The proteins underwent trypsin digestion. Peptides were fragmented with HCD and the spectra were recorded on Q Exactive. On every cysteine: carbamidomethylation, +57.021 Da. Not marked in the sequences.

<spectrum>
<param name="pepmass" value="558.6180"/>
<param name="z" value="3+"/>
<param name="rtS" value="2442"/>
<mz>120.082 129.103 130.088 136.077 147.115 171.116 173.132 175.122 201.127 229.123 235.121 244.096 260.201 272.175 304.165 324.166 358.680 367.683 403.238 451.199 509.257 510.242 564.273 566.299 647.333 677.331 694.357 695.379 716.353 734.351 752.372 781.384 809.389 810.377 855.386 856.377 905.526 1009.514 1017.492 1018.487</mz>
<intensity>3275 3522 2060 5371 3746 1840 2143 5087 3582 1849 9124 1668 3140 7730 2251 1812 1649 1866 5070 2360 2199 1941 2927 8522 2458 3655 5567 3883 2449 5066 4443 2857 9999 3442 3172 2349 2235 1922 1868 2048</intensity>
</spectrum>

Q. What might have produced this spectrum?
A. HPTDITSLDQYVER, probability 99%

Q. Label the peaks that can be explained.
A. y(6) at 809.389; b(2) at 235.121; y(4) at 566.299; y(5) at 694.357; immonium Y at 136.077; y(1) at 175.122; y(3) at 403.238; b(7)-H2O at 734.351; b(7) at 752.372; y(5)-NH3 at 677.331; internal SL at 201.127; b(5) at 564.273; b(6)-H2O at 647.333; b(4) at 451.199; y(2) at 304.165; internal SL-CO at 173.132; y(8) at 1009.514; b(7)-H2O 2+ at 367.683; internal DI at 229.123; b(6)-H2O 2+ at 324.166; internal DQ at 244.096